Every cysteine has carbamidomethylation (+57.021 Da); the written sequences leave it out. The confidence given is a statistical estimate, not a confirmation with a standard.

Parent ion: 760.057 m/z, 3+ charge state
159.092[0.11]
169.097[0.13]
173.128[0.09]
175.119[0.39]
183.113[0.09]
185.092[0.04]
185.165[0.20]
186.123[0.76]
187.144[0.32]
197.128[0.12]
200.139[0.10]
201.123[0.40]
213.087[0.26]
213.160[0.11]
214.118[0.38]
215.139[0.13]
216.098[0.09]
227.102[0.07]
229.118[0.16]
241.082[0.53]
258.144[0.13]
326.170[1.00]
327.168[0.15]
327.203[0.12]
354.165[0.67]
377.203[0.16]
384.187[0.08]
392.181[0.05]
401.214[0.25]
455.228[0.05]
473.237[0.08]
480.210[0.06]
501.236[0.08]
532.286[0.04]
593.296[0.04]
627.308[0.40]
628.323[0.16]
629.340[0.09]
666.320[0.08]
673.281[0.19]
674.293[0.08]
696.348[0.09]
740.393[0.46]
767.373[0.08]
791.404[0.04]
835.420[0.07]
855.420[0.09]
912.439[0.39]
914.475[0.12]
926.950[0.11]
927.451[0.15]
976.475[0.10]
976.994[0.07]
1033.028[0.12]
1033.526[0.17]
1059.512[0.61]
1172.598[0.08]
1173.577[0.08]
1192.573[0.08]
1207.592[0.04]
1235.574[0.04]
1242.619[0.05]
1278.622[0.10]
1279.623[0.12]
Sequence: NVLVTLYERDEDNNLLTEK [0.60] or anything else [0.40]
Assignments: 186.12 (a2) | 214.12 (b2) | 1033.53 (y17^2 iso1) | 377.20 (y3) | 927.45 (y15^2 iso1) | 258.14 (y2-H2O) | 1033.03 (y17^2) | 327.20 (b3) | 926.95 (y15^2) | 976.48 (y16^2)

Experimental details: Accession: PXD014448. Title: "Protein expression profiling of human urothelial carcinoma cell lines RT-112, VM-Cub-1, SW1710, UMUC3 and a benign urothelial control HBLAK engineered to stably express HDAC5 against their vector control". Material from Homo sapiens was analysed. Experimental condition: strain: SW1710; material: cultured cells; genotype: HDAC5 overexpression (lentiviral); health: urothelial carcinoma; medium: DMEM GlutaMAX with 10% fetal calf serum. The protease used was trypsin. Instrument: Q Exactive, HCD.